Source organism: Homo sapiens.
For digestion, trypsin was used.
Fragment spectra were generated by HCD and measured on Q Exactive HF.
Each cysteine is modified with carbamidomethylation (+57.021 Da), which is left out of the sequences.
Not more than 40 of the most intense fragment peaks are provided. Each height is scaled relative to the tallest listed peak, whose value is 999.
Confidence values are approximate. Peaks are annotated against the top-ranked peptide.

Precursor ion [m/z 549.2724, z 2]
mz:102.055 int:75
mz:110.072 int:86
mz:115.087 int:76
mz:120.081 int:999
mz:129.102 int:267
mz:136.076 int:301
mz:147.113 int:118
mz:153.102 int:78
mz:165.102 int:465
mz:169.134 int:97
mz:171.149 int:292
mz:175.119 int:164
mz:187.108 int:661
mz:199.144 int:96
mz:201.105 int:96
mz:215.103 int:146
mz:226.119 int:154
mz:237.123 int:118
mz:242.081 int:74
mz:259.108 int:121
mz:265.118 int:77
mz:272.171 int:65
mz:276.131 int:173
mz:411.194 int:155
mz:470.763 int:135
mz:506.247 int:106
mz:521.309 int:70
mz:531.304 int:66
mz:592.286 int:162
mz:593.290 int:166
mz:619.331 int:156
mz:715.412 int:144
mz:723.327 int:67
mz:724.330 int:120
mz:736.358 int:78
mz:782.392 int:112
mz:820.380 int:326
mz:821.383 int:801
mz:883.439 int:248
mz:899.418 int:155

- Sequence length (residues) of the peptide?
  The peptide is 9 residues long.

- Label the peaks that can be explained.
  y1 +K: 147.113
y4 +TEE: 506.247
y5 +L: 619.331
y6 +Y: 782.392
y7 +T: 883.439
b2 +DV: 215.103
y1-H2O: 129.102
a2: 187.108
Imm-E: 102.055
Imm-Y: 136.076

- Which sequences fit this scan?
  DVTYLTEEK (prob. 0.99)